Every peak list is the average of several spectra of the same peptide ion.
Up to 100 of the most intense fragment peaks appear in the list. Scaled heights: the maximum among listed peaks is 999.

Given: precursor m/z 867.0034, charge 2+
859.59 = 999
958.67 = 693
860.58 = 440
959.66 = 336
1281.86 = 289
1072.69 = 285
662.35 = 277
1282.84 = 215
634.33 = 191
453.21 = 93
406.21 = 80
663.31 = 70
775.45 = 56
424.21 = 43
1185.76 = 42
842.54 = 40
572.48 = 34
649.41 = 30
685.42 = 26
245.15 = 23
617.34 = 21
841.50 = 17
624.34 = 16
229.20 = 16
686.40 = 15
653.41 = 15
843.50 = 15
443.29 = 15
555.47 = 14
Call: Q(-17.03)PQDPLLVPLFTLIR (confidence 90%)
Modifications: cyclisation to pyroglutamate on Q1; Formula: C83H133N19O21; Theoretical neutral mass: 1731.9923 Da; Cleavages seen: 5 of 14; Protein match: Chaperone protein YcdY (ycdY, P75915); Location: 18-32; Residues whose order the peaks leave open: Q1-D4, P5-L6, P9-L10, F11-R15
Marked peaks:
mz,ion
424.21,a4
634.33,a6
649.41,y5
662.35,b6
663.31,b6 iso1
775.45,b7
841.50,y7-H2O
842.54,y7-NH3
843.50,y7-NH3 iso1
859.59,y7
860.58,y7 iso1
958.67,y8
959.66,y8 iso1
1281.86,y11
1282.84,y11 iso1

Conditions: The sample under study is from Escherichia coli. Peptide fragmentation: HCD. Fragment tolerance: 0.5 m/z.